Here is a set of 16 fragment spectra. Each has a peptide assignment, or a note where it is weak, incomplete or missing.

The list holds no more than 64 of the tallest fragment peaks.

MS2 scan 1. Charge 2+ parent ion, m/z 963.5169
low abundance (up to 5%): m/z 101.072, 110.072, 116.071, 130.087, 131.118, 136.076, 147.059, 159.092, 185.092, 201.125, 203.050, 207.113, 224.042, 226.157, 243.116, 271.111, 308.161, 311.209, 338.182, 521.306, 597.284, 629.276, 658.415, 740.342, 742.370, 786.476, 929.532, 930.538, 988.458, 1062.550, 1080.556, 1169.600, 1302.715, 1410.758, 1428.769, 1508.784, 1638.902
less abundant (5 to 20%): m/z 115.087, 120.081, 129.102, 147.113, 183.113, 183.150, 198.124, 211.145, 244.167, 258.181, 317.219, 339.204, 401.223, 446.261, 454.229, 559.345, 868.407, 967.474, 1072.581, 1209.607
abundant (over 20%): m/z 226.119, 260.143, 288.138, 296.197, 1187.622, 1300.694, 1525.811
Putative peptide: LC[+71.0371]IPQIDE[+14.0157]E[+14.0157]QVLEGLK, probability 0.40; or another sequence or form, probability 0.60
Labelled peaks:
147.113 → y1 +K
317.219 → y3 +GL
446.261 → y4 +E
559.345 → y5 +L
658.415 → y6 +V
786.476 → y7 +Q
929.532 → y8 +E[+14.0157]
1072.581 → y9 +E[+14.0157]
1187.622 → y10 +D
1300.694 → y11 +I
1428.769 → y12 +Q
1525.811 → y13 +P
1638.902 → y14 +I
288.138 → b2 +LC[+71.0371]
401.223 → b3 +I
129.102 → y1-18
130.087 → y1-17
1169.600 → y10-18
1410.758 → y12-18
1508.784 → y13-17
260.143 → a2
183.150 → int. IP-28
198.124 → int. PQ-28
211.145 → int. IP
226.119 → int. PQ
339.204 → int. IPQ
454.229 → int. PQID
597.284 → int. PQIDE[+14.0157]
740.342 → int. PQIDE[+14.0157]E[+14.0157]
101.072 → Q immonium
930.538 → y8 isotope

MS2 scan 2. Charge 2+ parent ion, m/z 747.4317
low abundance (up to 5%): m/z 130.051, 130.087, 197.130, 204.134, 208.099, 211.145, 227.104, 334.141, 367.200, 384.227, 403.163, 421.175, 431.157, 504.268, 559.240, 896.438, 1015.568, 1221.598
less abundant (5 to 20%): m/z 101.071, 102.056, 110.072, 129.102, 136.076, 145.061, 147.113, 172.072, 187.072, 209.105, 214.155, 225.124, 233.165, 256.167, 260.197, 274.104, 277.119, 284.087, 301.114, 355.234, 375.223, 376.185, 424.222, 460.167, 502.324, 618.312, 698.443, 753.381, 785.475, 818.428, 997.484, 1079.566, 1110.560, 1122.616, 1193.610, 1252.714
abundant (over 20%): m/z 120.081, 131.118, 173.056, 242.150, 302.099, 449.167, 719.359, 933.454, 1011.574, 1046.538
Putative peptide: LQIQPESPVVE(me)LK, probability 0.90
Formula: C68H116N16O21; Protein: Uncharacterized HTH-type transcriptional regulator YurK (yurK, O32152)
Labelled peaks:
147.113 → y1 +K
260.197 → y2 +L
502.324 → y4 +VE(me)
698.443 → y6 +PV
785.475 → y7 +S
1011.574 → y9 +PE
1252.714 → y11 +IQ
242.150 → b2 +LQ
355.234 → b3 +I
129.102 → y1-18
130.087 → y1-17
225.124 → b2-17
214.155 → a2
101.071 → Q immonium
102.056 → E immonium

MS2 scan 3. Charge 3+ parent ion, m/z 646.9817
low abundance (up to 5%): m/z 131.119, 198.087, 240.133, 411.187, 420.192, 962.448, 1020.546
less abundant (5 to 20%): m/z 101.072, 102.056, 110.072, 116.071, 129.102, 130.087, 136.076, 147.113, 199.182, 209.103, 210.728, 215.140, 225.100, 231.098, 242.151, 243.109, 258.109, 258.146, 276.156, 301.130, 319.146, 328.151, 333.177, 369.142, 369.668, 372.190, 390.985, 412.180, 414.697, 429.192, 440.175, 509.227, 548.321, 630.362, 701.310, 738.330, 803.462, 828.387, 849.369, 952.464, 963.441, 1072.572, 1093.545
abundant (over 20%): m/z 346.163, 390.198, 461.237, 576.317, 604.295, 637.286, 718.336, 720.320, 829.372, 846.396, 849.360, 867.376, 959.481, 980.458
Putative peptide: AHHYQTELIQNE(me)AGGEK, probability 0.90
Formula: C83H127N25O29; Protein: Lichenan-specific phosphotransferase enzyme IIA component (licA, P46319)
Labelled peaks:
147.113 → y1 +K
276.156 → y2 +E
333.177 → y3 +G
390.198 → y4 +G
461.237 → y5 +A
604.295 → y6 +E(me)
718.336 → y7 +N
846.396 → y8 +Q
959.481 → y9 +I
1072.572 → y10 +L
209.103 → b2 +AH
346.163 → b3 +H
509.227 → b4 +Y
637.286 → b5 +Q
319.146 → b5^2+
738.330 → b6 +T
369.668 → b6^2+
867.376 → b7 +E
980.458 → b8 +L
1093.545 → b9 +I
129.102 → y1-18
130.087 → y1-17
258.146 → y2-18
372.190 → y4-18
701.310 → y7-17
828.387 → y8-18
829.372 → y8-17
414.697 → y8-18^2+
328.151 → b3-18
720.320 → b6-18
849.360 → b7-18
962.448 → b8-18
963.441 → b8-17
952.464 → a8
231.098 → int. TE
242.151 → int. IQ
243.109 → int. QN
258.109 → int. NE(me)
301.130 → int. HY
429.192 → int. HYQ
101.072 → Q immonium
102.056 → E immonium
110.072 → H immonium
136.076 → Y immonium

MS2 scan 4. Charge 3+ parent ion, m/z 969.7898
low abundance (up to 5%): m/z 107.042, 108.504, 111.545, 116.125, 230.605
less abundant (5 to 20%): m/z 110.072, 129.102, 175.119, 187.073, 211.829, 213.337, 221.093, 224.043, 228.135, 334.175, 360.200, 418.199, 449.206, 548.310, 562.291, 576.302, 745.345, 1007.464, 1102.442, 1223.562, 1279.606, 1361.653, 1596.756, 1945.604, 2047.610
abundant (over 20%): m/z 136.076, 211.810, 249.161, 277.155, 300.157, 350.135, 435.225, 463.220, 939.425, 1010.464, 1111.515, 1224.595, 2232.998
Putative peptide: IYGEIVGYGSTGDAYHITAPAQD(-h2o)GEGGAR, probability 0.35; or another sequence or form, probability 0.65
Labelled peaks:
175.119 → y1 +R
360.200 → y4 +GGA
939.425 → y10
1010.464 → y11 +A
1111.515 → y12 +T
1224.595 → y13 +I
1361.653 → y14 +H
2232.998 → y23
277.155 → b2 +IY
334.175 → b3 +G
463.220 → b4 +E
576.302 → b5 +I
249.161 → a2
435.225 → a4
548.310 → a5
187.073 → int. GE
221.093 → int. YG
300.157 → int. GEI
350.135 → int. YGE
110.072 → H immonium
136.076 → Y immonium

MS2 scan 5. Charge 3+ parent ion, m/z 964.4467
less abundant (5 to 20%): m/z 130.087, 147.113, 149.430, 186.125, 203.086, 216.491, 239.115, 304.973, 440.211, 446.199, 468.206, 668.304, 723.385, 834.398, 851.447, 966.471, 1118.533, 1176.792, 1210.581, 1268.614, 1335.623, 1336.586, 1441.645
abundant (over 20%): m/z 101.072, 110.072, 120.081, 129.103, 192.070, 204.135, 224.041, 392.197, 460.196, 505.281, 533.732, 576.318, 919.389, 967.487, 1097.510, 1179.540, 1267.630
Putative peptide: MAQHAENHFIGVNC[+71.0371]GIMDQFAIGMGK with an M+1 precursor, probability 0.90
Protein: Galactokinase (galK, P39574)
Labelled peaks:
147.113 → y1 +K
204.135 → y2 +G
392.197 → y4 +GM
505.281 → y5 +I
576.318 → y6 +A
723.385 → y7 +F
851.447 → y8 +Q
966.471 → y9 +D
1097.510 → y10 +M
1210.581 → y11 +I
1267.630 → y12 +G
1441.645 → y13 +C[+71.0371]
203.086 → b2 +MA
468.206 → b4 +QH
919.389 → b8
460.196 → b8^2+
533.732 → b9^2+ +F
1179.540 → b10 +I
1335.623 → b12 +GV
129.103 → y1-18
130.087 → y1-17
186.125 → y2-18
440.211 → a4
101.072 → Q immonium
110.072 → H immonium
120.081 → F immonium

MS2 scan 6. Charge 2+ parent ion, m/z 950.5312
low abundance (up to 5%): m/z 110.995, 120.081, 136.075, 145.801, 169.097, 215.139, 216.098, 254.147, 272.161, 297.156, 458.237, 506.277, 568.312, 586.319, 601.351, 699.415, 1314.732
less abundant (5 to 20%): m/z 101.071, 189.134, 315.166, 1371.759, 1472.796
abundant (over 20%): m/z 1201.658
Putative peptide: VSQLTGIPLSIFSVGPDR(me), probability 0.35; or VSQLTGIPLSIFSVGPD(me)R, probability 0.05; or another sequence or form, probability 0.60
Labelled peaks (best match):
189.134 → y1 +R(me)
458.237 → y4 +GPD
1201.658 → y11
1314.732 → y12 +I
1371.759 → y13 +G
1472.796 → y14 +T
315.166 → b3 +VSQ
586.319 → b6 +LTG
169.097 → b2-18
297.156 → b3-18
568.312 → b6-18
215.139 → int. LT
216.098 → int. SQ
254.147 → int. VGP
272.161 → int. LTG
101.071 → Q immonium
120.081 → F immonium

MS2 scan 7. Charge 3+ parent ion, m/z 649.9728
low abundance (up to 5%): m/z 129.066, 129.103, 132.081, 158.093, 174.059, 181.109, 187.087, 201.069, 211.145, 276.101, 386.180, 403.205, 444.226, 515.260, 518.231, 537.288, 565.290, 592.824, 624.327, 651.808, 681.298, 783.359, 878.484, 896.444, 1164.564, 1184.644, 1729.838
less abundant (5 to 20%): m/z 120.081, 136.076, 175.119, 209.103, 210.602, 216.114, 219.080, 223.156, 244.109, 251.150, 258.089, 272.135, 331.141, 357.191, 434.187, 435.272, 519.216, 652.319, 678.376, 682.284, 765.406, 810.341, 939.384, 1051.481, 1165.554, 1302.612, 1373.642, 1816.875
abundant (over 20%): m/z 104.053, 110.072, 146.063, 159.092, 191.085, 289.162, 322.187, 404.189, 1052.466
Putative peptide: MSGWLAHILEQYDN(deam)NR, probability 0.98
Formula: C85H126N24O27S; Protein: Citrate synthase 2 (citZ, P39120)
Labelled peaks:
175.119 → y1 +R
289.162 → y2 +N
404.189 → y3 +N(deam)
519.216 → y4 +D
682.284 → y5 +Y
810.341 → y6 +Q
939.384 → y7 +E
1052.466 → y8 +L
1165.554 → y9 +I
1302.612 → y10 +H
651.808 → y10^2+
1373.642 → y11 +A
1729.838 → y14 +GWL
1816.875 → y15 +S
219.080 → b2 +MS
276.101 → b3 +G
783.359 → b7
896.444 → b8 +I
158.093 → y1-17
272.135 → y2-17
386.180 → y3-18
201.069 → b2-18
258.089 → b3-18
191.085 → a2
181.109 → int. AH-28
209.103 → int. AH
216.114 → int. GW-28
223.156 → int. HI-28
244.109 → int. GW
251.150 → int. HI
322.187 → int. LAH
331.141 → int. SGW
357.191 → int. GWL
435.272 → int. LAHI
444.226 → int. SGWL
104.053 → M immonium
110.072 → H immonium
136.076 → Y immonium
159.092 → W immonium

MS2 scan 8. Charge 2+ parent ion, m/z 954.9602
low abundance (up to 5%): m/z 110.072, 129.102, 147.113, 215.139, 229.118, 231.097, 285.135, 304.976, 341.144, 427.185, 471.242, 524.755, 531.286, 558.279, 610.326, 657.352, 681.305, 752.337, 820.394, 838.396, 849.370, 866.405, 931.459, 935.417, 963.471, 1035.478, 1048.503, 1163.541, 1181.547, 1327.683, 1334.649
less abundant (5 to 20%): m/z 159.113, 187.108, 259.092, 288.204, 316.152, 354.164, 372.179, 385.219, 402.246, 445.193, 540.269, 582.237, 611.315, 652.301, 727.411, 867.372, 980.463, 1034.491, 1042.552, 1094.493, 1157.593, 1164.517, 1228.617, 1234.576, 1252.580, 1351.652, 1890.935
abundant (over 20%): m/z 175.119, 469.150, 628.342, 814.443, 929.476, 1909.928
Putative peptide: SVEELVADLDSVPENIR with an aluminium ion in place of three protons (+23.958 Da) (unlocalised), probability 0.90
Protein: Superoxide dismutase [Mn] (sodA, P54375)
Labelled peaks:
175.119 → y1 +R
288.204 → y2 +I
402.246 → y3 +N
531.286 → y4 +E
628.342 → y5 +P
727.411 → y6 +V
814.443 → y7 +S
929.476 → y8 +D
1042.552 → y9 +L
1157.593 → y10 +D
1228.617 → y11 +A
1327.683 → y12 +V
187.108 → b2 +SV
316.152 → b3 +E
469.150 → b4 +E(al)
582.237 → b5 +L
681.305 → b6 +V
752.337 → b7 +A
867.372 → b8 +D
980.463 → b9 +L
385.219 → y3-17
610.326 → y5-18
611.315 → y5-17
849.370 → b8-18
1164.517 → b11-18
159.113 → a2
229.118 → int. VE
341.144 → int. PEN

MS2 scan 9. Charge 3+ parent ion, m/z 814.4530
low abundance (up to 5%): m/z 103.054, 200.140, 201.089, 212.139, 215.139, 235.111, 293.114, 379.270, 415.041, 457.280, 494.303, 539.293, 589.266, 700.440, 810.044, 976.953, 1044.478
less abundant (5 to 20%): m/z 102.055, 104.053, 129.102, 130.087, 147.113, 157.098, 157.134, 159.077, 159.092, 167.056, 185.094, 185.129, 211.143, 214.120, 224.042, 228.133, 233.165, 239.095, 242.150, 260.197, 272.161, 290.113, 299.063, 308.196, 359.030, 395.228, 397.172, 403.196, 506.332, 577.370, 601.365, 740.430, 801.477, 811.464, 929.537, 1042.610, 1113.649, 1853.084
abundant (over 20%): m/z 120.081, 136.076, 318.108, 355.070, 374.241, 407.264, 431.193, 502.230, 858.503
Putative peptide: GN(-nh3)YLASPPLVVAYALAGTVNINLK, probability 0.70; or another sequence or form, probability 0.30
Labelled peaks:
147.113 → y1 +K
260.197 → y2 +L
374.241 → y3 +N
601.365 → y5 +NI
700.440 → y6 +V
801.477 → y7 +T
858.503 → y8 +G
929.537 → y9 +A
1042.610 → y10 +L
1113.649 → y11 +A
1853.084 → y18
318.108 → b3 +GN(-nh3)Y
431.193 → b4 +L
502.230 → b5 +A
589.266 → b6 +S
129.102 → y1-18
130.087 → y1-17
290.113 → a3
403.196 → a4
157.098 → int. SP-28
157.134 → int. LA-28
159.077 → int. AS
185.094 → int. SP
185.129 → int. LA
200.140 → int. NI-28
211.143 → int. PL
214.120 → int. VN
228.133 → int. NI
242.150 → int. LAG
272.161 → int. LAS
308.196 → int. PPL
395.228 → int. SPPL
407.264 → int. PPLV
506.332 → int. PPLVV
577.370 → int. PPLVVA
136.076 → Y immonium

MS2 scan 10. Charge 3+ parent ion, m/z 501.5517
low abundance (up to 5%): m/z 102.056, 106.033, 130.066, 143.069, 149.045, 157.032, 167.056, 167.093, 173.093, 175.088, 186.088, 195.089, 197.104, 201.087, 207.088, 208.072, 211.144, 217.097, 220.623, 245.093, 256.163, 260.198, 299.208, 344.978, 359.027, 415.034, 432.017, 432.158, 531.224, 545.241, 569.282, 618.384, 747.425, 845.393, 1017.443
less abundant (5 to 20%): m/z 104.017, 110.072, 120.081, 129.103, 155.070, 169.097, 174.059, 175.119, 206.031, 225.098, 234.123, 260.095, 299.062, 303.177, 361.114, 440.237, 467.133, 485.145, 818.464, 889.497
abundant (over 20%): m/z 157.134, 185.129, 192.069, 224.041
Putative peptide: NFSHGDFEEHGAR, probability 0.90
Formula: C64H87N21O22; Protein: Pyruvate kinase (pyk, P80885); Specificity: one end was not made by the enzyme
Labelled peaks:
175.119 → y1 +R
303.177 → y3 +GA
440.237 → y4 +H
220.623 → y4^2+
569.282 → y5 +E
845.393 → y7 +FE
1017.443 → y9 +GD
245.093 → b2-17
234.123 → a2
102.056 → E immonium
110.072 → H immonium
120.081 → F immonium

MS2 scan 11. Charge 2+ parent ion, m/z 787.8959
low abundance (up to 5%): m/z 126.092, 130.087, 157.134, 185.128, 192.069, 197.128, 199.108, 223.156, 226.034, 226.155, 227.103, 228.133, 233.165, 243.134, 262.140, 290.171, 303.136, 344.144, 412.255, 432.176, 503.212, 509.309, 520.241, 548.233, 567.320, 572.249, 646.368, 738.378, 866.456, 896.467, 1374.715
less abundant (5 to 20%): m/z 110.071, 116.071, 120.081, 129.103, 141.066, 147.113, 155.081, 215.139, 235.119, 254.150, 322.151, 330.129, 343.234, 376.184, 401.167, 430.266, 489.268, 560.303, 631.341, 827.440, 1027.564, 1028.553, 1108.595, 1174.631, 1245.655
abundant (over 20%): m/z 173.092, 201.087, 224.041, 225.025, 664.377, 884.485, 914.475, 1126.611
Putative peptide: GE(me)EAFISYPHSPVK, probability 0.90
Formula: C73H107N17O22; Protein: Acetate kinase (ackA, P37877)
Labelled peaks:
147.113 → y1 +K
343.234 → y3 +PV
430.266 → y4 +S
567.320 → y5 +H
664.377 → y6 +P
827.440 → y7 +Y
914.475 → y8 +S
1027.564 → y9 +I
1174.631 → y10 +F
1245.655 → y11 +A
1374.715 → y12 +E
201.087 → b2 +GE(me)
330.129 → b3 +E
401.167 → b4 +A
548.233 → b5 +F
129.103 → y1-18
130.087 → y1-17
412.255 → y4-18
646.368 → y6-18
896.467 → y8-18
173.092 → a2
520.241 → a5
322.151 → int. PHS
344.144 → int. E(me)EA
110.071 → H immonium
120.081 → F immonium

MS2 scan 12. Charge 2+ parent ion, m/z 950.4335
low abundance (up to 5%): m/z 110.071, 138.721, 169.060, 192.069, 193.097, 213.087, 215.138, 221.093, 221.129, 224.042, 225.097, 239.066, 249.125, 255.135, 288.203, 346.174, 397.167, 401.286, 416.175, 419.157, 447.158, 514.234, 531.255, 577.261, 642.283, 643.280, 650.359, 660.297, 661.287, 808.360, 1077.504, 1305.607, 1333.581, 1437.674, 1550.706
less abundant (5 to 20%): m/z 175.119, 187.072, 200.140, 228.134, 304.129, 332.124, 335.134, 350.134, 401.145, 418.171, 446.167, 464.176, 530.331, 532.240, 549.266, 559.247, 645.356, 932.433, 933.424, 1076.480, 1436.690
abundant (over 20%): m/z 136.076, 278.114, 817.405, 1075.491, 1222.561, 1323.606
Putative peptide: EGYNITFE(me)DGDDEILR, probability 0.90
Formula: C82H122N20O32; Protein: Aryl-phospho-beta-D-glucosidase BglA (bglA, P42973)
Labelled peaks:
175.119 → y1 +R
288.203 → y2 +L
401.286 → y3 +I
530.331 → y4 +E
645.356 → y5 +D
817.405 → y7 +GD
932.433 → y8 +D
1075.491 → y9 +E(me)
1222.561 → y10 +F
1323.606 → y11 +T
1436.690 → y12 +I
187.072 → b2 +EG
350.134 → b3 +Y
464.176 → b4 +N
577.261 → b5 +I
169.060 → b2-18
332.124 → b3-18
446.167 → b4-18
559.247 → b5-18
660.297 → b6-18
661.287 → b6-17
549.266 → a5
193.097 → int. GY-28
200.140 → int. NI-28
215.138 → int. IT
221.093 → int. GY
221.129 → int. TF-28
228.134 → int. NI
249.125 → int. TF
278.114 → int. YN
335.134 → int. GYN
136.076 → Y immonium

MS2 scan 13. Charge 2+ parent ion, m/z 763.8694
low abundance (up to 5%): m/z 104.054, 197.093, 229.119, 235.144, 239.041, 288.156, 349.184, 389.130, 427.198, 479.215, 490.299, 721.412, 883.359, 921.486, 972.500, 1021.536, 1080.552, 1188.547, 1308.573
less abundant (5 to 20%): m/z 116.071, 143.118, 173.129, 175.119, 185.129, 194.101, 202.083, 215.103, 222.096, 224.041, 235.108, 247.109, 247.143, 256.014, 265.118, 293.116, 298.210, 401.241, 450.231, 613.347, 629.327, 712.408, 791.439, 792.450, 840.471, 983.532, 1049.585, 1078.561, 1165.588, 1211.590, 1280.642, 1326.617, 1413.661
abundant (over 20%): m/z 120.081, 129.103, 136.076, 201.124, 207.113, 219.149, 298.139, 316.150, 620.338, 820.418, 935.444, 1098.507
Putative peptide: ISDIYDGE(me)GITSSR, probability 0.90
Formula: C64H103N17O26; Protein: Phosphopentomutase (drm, P46353)
Labelled peaks:
175.119 → y1 +R
349.184 → y3 +SS
450.231 → y4 +T
620.338 → y6 +GI
820.418 → y8 +GE(me)
935.444 → y9 +D
1098.507 → y10 +Y
1211.590 → y11 +I
1326.617 → y12 +D
1413.661 → y13 +S
201.124 → b2 +IS
316.150 → b3 +D
298.139 → b3-18
173.129 → a2
288.156 → a3
229.119 → int. DI
479.215 → int. SDIY
136.076 → Y immonium

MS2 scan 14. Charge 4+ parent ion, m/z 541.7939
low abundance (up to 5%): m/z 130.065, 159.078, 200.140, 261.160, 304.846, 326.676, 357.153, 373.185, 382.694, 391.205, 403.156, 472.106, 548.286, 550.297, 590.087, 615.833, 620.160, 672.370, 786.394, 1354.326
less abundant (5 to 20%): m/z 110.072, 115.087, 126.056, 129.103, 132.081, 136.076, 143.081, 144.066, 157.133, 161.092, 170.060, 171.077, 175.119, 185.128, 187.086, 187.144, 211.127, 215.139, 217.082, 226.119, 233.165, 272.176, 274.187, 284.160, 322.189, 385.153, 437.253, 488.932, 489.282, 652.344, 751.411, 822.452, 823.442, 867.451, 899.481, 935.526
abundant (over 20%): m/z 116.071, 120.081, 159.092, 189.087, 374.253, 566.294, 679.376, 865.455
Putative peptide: STIFPQFIGHTIAVYDGR(me)K, probability 0.85; or another sequence or form, probability 0.15
Formula: C101H154N26O27; Protein: Small ribosomal subunit protein uS19 (rpsS, P21476)
Labelled peaks:
374.253 → y3 +GR(me)K
489.282 → y4 +D
652.344 → y5 +Y
326.676 → y5^2+
751.411 → y6 +V
822.452 → y7 +A
935.526 → y8 +I
615.833 → y11^2+ +GHT
672.370 → y12^2+ +I
189.087 → b2 +ST
129.103 → y1-18
171.077 → b2-18
284.160 → b3-18
161.092 → a2
373.185 → int. FPQ
110.072 → H immonium
120.081 → F immonium
136.076 → Y immonium

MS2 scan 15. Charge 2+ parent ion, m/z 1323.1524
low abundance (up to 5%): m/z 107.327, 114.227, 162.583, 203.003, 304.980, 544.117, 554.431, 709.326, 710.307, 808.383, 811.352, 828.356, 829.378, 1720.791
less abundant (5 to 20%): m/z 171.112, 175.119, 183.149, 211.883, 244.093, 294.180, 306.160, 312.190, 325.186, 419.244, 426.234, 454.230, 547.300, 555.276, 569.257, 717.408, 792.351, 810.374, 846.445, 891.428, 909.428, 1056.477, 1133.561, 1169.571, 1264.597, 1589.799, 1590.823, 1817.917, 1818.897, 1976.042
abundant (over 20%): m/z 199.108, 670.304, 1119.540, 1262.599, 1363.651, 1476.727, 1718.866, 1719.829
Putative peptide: TPINEDGTVEIITE(me)GSEEGLQIMR, probability 0.70; or TPINEDGTVEIITEGSE(me)EGLQIMR, probability 0.15
Protein: Threonine--tRNA ligase 1 (thrS, P18255)
Labelled peaks (best match):
175.119 → y1 +R
306.160 → y2 +M
419.244 → y3 +I
547.300 → y4 +Q
717.408 → y6 +GL
846.445 → y7 +E
1119.540 → y10 +GSE
1262.599 → y11 +E(me)
1363.651 → y12 +T
1476.727 → y13 +I
1589.799 → y14 +I
1718.866 → y15 +E
1817.917 → y16 +V
199.108 → b2 +TP
312.190 → b3 +I
426.234 → b4 +N
555.276 → b5 +E
670.304 → b6 +D
1056.477 → b10
1169.571 → b11 +I
294.180 → b3-18
709.326 → b7-18
710.307 → b7-17
810.374 → b8-18
811.352 → b8-17
909.428 → b9-18
171.112 → a2
244.093 → int. NE
325.186 → int. PIN
454.230 → int. PINE
569.257 → int. PINED

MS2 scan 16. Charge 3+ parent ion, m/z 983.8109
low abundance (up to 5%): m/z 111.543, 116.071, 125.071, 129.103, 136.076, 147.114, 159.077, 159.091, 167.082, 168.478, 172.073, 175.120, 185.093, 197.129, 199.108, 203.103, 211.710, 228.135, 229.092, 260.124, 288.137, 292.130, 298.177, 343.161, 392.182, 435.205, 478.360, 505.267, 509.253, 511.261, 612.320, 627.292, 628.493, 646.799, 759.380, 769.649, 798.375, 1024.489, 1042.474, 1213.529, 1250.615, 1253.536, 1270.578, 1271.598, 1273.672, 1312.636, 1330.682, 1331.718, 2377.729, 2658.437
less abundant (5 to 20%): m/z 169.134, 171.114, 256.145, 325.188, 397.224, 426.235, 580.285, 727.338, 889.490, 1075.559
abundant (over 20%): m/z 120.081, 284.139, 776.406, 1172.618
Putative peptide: TPVQWDATE(me)NGGFTTGTPWIPVAGNYR, probability 0.85; or another sequence or form, probability 0.15
Formula: C134H193N35O41; Protein: Trehalose-6-phosphate hydrolase (treA, P39795)
Labelled peaks:
175.120 → y1 +R
509.253 → y4 +GNY
580.285 → y5 +A
776.406 → y7 +PV
889.490 → y8 +I
1075.559 → y9 +W
1172.618 → y10 +P
1273.672 → y11 +T
1330.682 → y12 +G
199.108 → b2 +TP
298.177 → b3 +V
426.235 → b4 +Q
612.320 → b5 +W
727.338 → b6 +D
798.375 → b7 +A
1042.474 → b9 +TE(me)
1213.529 → b11 +NG
1270.578 → b12 +G
435.205 → y3-17
759.380 → y7-17
1024.489 → b9-18
1253.536 → b12-17
171.114 → a2
159.077 → int. TG
169.134 → int. PV-28
172.073 → int. NG
185.093 → int. TT-18
197.129 → int. PV
203.103 → int. TT
228.135 → int. VQ
229.092 → int. NGG
256.145 → int. PW-28
260.124 → int. TTG
284.139 → int. PW
325.188 → int. PVQ
397.224 → int. PWI
120.081 → F immonium
136.076 → Y immonium
159.091 → W immonium

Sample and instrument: Sample organism: Bacillus subtilis subsp. subtilis str. 168. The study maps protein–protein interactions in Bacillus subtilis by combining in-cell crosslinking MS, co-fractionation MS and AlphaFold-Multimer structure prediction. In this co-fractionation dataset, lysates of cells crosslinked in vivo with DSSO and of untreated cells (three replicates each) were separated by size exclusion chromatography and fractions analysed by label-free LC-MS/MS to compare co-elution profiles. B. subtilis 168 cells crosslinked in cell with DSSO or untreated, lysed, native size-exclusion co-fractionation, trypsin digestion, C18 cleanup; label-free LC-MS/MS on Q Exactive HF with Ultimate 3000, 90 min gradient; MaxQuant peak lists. The peptides result from digestion with trypsin.